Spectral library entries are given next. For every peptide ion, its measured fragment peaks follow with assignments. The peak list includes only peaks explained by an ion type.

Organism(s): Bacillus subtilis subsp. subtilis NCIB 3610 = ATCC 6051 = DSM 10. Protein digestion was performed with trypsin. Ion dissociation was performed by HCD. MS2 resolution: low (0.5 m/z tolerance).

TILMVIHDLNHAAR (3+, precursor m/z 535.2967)
215.17 502 b2+
317.13 142 y3+
436.20 284 y4-H2O+
467.40 675 y8++
523.81 325 y9++
573.43 365 y10++
681.25 271 y6+
695.56 999 y12++
796.39 342 y7+
933.40 436 y8+
934.44 134 y8+ isotope
Chance of being right: 0.99

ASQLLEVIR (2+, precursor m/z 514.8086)
269.12 186 b3-H2O+
271.17 74 y2-NH3+
287.22 204 b3+
382.20 41 b4-H2O+
387.22 254 y3+
388.23 64 y3+ isotope
400.19 128 b4+
401.24 43 b4+ isotope
426.93 403 y7-H2O++
498.20 76 y4-H2O+
629.24 999 y5+
630.27 244 y5+ isotope
742.35 759 y6+
743.40 206 y6+ isotope
853.49 91 y7-NH3+
870.39 163 y7+
871.44 57 y7+ isotope
Chance of being right: 0.99

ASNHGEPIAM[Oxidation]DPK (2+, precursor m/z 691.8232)
226.07 151 y2-H2O+
244.18 999 y2+
341.22 42 y3-H2O+
359.03 50 y3+
382.07 143 a4+
410.25 90 b4+
467.16 71 b5+
506.11 33 y4+
577.12 63 y5+
579.15 63 b6-NH3+
596.20 258 b6+
683.60 159 prec-NH3++
788.25 136 b8-H2O+
973.31 70 y9+
1122.33 32 b11-NH3+
1139.46 52 b11+
Chance of being right: 0.99

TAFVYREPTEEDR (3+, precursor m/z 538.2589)
290.25 119 y2+
320.17 71 b3+
516.16 33 y8++
597.89 445 y9++ or b10++
647.51 431 y10++
649.34 29 y5+
720.98 999 y11++
746.24 69 y6+
747.25 43 y6+ isotope
756.50 166 y12++
857.36 20 y7-H2O+
875.32 69 y7+
Chance of being right: 0.99

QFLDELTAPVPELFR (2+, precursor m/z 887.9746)
248.15 274 a2+
258.12 101 b2-H2O+
276.17 204 b2+
322.12 38 y2+
371.20 77 b3-H2O+
372.20 109 b3-NH3+
373.16 35 b3-NH3+ isotope
389.21 165 b3+
435.22 72 y3+
486.19 150 b4-H2O+
487.15 181 b4-NH3+
488.26 48 b4-NH3+ isotope
504.22 56 b4+
615.15 102 b5-H2O+
616.17 123 b5-NH3+
617.34 26 b5-NH3+ isotope
633.18 69 b5+
661.31 336 y5+
662.37 56 y5+ isotope
728.22 51 b6-H2O+
746.30 28 b6+
760.30 40 y6+
829.38 51 b7-H2O+
840.36 27 y7-NH3+
857.43 999 y7+
858.53 322 y7+ isotope
879.14 217 prec-H2O++
900.35 50 b8-H2O+
928.41 426 y8+
929.51 147 y8+ isotope
1029.52 679 y9+
1030.56 226 y9+ isotope
1142.58 247 y10+
1143.68 131 y10+ isotope
Chance of being right: 0.99